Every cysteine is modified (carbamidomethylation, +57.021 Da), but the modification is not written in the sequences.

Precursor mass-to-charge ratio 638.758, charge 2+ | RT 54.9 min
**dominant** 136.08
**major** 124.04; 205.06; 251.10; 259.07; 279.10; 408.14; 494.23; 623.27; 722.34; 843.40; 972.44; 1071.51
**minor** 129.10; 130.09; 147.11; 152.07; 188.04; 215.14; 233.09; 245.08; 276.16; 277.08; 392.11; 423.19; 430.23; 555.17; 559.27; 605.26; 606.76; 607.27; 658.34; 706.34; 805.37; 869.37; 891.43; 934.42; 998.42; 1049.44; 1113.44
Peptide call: YDEM(+15.99)VEAM(+15.99)EK (near certain, 99%)
Modifications: oxidation on M4 and oxidation on M8
Chemical formula: C52H81N11O22S2
Theoretical neutral mass: 1275.4999 Da
Cleavages seen: 9 of 9
From protein: 14-3-3 domain-containing protein (AXG93_1130s1190, A0A176VJA6)
Species: Marchantia polymorpha
Measured neutral mass: 1275.501 Da
Residues whose order the peaks leave open: none
Annotation: y1-H2O 129.10, y1-NH3 130.09, imm. Y 136.08, y1 147.11, internal DE 245.08, a2 251.10, internal EM(+15.99)-H2O 259.07, y2 276.16, internal EM(+15.99) 277.08, b2 279.10, internal DEM(+15.99) 392.11, b3 408.14, y3 423.19, y4-CH4SO 430.23, y4 494.23, b4 555.17, y5-CH4SO 559.27, y5-H2O 605.26, prec-CH4SO++ 606.76, y5 623.27, y6-CH4SO 658.34, y6 722.34, y7-CH4SO 805.37, y7 869.37, y8-CH4SO 934.42, y8 998.42, y9-CH4SO 1049.44, y9 1113.44

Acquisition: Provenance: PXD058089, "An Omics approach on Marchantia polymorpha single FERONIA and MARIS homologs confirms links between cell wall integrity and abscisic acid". Material from Marchantia polymorpha was analysed. Protein cleavage by trypsin. Spectra from Q Exactive Plus, fragmentation method HCD.